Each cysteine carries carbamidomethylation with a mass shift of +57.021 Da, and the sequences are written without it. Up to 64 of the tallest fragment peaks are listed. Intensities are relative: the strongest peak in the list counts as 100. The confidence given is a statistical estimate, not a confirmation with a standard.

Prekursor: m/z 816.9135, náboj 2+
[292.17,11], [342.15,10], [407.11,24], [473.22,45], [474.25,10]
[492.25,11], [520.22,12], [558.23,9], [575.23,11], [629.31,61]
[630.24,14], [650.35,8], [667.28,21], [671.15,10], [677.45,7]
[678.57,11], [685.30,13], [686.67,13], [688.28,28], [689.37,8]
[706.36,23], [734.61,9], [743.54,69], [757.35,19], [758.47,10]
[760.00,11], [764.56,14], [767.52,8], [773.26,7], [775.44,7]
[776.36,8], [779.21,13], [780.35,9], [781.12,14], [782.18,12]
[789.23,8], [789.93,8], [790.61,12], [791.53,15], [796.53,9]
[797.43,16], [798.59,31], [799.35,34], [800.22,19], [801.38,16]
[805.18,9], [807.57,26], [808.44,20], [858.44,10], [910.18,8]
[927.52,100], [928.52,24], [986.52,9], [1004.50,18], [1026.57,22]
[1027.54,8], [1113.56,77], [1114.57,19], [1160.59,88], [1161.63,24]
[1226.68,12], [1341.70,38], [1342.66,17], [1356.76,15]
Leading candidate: YQDISVLGQRPVEE - 0.99
Precursor error: -1.9 ppm; Explained intensity: 64%; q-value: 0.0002; Order not shown by the fragments: Y1-Q2, L7-G8, P11-V12
Fragment ions:
y8	927.52
b10	1160.59
y10	1113.56
b13++	743.54
y5	629.31
y4	473.22
y12	1341.70
b6-H2O	688.28
b3	407.11
y8 isotope	928.52
b10 isotope	1161.63
b6	706.36
y9	1026.57
y6	757.35
y10 isotope	1114.57
b9	1004.50
y12 isotope	1342.66
b12	1356.76
y5 isotope	630.24
b4	520.22
y11	1226.68
b2	292.17
a4	492.25
y4 isotope	474.25
y6 isotope	758.47
b8-H2O	858.44
b9-H2O	986.52
y9 isotope	1027.54

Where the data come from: The protein sample was treated with trypsin for digestion. Ions fragmented via CID. The fragment scans are low resolution (about ±0.5 m/z).